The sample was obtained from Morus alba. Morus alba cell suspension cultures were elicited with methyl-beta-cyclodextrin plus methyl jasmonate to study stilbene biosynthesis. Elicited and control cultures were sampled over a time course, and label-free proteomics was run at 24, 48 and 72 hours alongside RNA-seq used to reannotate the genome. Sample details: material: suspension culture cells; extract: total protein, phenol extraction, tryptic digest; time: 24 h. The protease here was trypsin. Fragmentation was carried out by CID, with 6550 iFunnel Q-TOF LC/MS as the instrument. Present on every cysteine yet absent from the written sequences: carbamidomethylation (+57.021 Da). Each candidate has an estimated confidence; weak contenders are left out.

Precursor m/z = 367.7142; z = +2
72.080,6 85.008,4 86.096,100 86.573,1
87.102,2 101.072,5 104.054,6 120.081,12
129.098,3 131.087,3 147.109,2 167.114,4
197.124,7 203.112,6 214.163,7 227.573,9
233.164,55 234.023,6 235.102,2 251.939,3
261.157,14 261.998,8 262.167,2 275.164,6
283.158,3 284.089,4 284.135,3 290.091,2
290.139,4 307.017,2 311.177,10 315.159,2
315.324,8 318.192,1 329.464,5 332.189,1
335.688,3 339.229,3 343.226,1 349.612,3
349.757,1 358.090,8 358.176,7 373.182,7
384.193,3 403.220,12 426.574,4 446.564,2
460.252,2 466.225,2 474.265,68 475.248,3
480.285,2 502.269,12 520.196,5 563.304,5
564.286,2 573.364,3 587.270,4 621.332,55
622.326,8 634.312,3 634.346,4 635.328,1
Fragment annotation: none
Proposed peptide: no reliable match
Observed mass: 733.414 Da